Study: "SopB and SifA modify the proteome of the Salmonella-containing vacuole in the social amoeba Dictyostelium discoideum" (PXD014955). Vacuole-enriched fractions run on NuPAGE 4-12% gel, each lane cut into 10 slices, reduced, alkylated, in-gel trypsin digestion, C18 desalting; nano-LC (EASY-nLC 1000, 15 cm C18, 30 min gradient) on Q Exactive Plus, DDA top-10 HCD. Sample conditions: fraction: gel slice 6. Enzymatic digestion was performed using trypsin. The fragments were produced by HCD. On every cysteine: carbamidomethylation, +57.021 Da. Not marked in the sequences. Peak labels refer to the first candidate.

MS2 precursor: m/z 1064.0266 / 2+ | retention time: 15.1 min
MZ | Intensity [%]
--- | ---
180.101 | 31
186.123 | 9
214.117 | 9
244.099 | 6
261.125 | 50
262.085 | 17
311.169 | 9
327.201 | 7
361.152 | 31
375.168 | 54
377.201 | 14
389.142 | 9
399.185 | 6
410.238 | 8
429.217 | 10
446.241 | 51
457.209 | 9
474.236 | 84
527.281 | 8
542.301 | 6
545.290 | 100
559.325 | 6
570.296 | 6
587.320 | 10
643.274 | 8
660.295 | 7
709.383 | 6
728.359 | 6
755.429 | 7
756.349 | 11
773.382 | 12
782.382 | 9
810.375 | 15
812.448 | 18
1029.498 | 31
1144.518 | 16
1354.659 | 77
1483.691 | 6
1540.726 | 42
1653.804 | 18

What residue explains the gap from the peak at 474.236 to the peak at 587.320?
Gap: 113.084 | Match: leucine or isoleucine (L/I) | Residue mass: 113.084

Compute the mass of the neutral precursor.
2126.039 Da, which is the difference m/z − 1.00728 multiplied by 2.

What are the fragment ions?
ion	m/z
y3	377.201
y5	545.290
y7	755.429
y8	812.448
y10	1029.498
y11	1144.518
y13	1354.659
y14	1483.691
y15	1540.726
y16	1653.804
b2	261.125
b3	375.168
b4	474.236
b5	587.320
b7	773.382
y5-H2O	527.281
b3-CH4SO	311.169
b4-CH4SO	410.238
b4-NH3	457.209
b5-NH3	570.296
b7-CH4SO	709.383
b7-NH3	756.349
a4	446.241
a5	559.325
int(NV-CO)	186.123
int(NV)	214.117
int(M[Oxidation]N)	262.085
int(NVI)	327.201
int(M[Oxidation]NV)	361.152
int(PATE)	399.185

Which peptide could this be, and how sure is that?
  IM[Oxidation]NVIGEPIDGCGPIPATEK, high

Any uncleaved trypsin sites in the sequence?
No, none.